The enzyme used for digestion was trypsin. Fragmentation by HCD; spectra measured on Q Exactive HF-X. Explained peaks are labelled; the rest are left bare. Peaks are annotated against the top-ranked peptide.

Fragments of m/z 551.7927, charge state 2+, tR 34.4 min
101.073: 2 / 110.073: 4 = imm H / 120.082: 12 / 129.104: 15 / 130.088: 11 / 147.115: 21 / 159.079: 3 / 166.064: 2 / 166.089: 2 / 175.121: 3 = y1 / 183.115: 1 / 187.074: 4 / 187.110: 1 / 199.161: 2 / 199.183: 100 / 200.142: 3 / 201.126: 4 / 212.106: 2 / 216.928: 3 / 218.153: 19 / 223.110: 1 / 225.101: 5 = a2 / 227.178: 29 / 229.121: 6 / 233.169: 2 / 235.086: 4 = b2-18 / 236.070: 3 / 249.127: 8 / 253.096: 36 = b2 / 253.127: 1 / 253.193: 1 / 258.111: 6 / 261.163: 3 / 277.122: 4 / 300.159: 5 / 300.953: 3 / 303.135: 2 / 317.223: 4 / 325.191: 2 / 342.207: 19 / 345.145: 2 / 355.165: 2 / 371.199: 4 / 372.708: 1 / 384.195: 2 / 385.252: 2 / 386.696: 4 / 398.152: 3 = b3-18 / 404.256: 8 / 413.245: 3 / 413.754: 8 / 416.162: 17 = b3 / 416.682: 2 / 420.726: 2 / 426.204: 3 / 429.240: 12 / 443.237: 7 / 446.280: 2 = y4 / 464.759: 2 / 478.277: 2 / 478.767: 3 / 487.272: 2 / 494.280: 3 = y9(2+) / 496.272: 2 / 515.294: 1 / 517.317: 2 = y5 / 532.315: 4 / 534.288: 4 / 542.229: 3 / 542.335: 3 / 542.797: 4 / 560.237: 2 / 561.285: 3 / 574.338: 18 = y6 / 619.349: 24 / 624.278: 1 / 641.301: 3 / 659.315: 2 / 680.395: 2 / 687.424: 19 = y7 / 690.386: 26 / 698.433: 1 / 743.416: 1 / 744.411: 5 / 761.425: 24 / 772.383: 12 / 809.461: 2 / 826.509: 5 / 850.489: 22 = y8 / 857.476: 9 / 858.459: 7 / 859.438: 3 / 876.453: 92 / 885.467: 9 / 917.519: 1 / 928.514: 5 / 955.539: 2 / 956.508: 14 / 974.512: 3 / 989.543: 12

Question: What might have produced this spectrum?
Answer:
#1 DHYIGATIGR, very strong
Apparently also in the isolation window: LLDAASQSVAK/2 at m/z 551.82, with y1 = 147.115, y2 = 218.153, b2 = 227.178, y3 = 317.223, b3 = 342.207, y4 = 404.256, b4 = 413.245, y5 = 532.315, y6 = 619.349, y7 = 690.386, y8 = 761.425, y9 = 876.453, y10 = 989.543